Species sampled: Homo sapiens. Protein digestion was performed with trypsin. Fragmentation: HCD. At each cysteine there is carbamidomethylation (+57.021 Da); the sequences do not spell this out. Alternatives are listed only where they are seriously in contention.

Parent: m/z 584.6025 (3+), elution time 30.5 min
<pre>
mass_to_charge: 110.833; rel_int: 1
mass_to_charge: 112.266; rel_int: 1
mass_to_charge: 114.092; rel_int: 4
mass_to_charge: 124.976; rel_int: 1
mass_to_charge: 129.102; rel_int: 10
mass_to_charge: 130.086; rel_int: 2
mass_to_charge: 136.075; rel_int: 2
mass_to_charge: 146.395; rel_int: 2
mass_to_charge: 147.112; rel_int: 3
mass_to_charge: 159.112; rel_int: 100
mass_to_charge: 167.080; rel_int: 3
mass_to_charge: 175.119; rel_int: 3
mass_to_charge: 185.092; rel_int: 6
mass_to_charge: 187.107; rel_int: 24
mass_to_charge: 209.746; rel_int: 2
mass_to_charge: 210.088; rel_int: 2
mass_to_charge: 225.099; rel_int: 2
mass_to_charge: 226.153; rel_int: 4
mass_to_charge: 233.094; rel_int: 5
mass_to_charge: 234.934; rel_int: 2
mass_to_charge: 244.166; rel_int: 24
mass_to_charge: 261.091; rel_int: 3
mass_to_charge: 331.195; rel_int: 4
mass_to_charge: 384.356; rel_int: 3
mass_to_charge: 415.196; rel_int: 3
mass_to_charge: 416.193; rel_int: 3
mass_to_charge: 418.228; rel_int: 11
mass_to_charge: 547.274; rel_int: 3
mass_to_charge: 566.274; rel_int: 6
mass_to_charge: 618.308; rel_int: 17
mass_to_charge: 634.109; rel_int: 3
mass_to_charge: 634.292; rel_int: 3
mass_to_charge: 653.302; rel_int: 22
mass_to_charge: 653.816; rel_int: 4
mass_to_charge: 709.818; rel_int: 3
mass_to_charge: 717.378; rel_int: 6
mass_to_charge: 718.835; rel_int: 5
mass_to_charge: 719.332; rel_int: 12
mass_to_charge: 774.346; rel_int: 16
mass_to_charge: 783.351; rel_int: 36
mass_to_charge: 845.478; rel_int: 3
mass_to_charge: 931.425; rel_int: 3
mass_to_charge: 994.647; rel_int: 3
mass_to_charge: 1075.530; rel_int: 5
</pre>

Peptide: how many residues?
Residue count: 16.

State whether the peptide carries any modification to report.
None to report.

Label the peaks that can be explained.
y1: 147.112
y2: 244.166
y3: 331.195
y4: 418.228
y5: 547.274
y6: 618.308
y7: 717.378
y8: 845.478
y10: 1075.530
y12(2+): 653.302
y13(2+): 718.835
y14(2+): 783.351
b2: 187.107
y1-18: 129.102
y1-17: 130.086
y2-18: 226.153
y13-18(2+): 709.818
y14-18(2+): 774.346
a2: 159.112
internal SP-18: 167.080
internal SP: 185.092
internal MT: 233.094
internal EM: 261.091

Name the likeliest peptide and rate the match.
SVEMTEDDKVAESSPK
How sure: 0.99
Alternative assignments: none in contention

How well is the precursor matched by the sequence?
Theoretical m/z = 584.6050, thus error = -4.2 ppm.

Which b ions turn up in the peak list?
b2.

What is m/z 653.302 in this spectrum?
The ion at m/z 653.302 is y12(2+), corresponding to the last 12 residues (TEDDKVAESSPK), charge 2+.

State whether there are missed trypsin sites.
Missed cleavages: 1; C-terminal to K9.